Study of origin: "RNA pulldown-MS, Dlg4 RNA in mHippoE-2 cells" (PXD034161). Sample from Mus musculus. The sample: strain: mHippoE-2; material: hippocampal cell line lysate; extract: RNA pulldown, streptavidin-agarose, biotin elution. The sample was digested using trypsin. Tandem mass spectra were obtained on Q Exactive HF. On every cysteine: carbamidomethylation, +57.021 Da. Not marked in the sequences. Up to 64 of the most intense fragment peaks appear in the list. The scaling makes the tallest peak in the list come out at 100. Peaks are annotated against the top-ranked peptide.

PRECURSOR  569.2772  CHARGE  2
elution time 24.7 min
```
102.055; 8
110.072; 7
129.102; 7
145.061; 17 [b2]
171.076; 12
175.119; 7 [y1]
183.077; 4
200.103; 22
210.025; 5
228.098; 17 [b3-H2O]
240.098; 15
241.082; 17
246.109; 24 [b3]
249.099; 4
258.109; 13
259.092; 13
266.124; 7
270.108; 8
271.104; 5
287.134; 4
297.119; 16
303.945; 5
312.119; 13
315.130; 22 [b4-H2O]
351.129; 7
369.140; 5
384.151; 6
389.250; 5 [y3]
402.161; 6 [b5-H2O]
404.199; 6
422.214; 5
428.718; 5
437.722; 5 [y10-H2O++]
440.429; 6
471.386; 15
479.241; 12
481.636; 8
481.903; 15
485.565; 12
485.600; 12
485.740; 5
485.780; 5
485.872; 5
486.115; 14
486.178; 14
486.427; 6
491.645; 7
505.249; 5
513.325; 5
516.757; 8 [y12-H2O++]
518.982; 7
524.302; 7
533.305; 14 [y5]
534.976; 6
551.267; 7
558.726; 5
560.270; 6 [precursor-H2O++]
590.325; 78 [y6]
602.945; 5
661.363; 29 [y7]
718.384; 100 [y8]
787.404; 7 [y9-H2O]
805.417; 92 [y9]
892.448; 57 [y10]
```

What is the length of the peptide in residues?
It has 13 residues.

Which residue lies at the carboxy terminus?
That is arginine (R).

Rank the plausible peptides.
  SGTSSGAGGSITR (confidence 99%)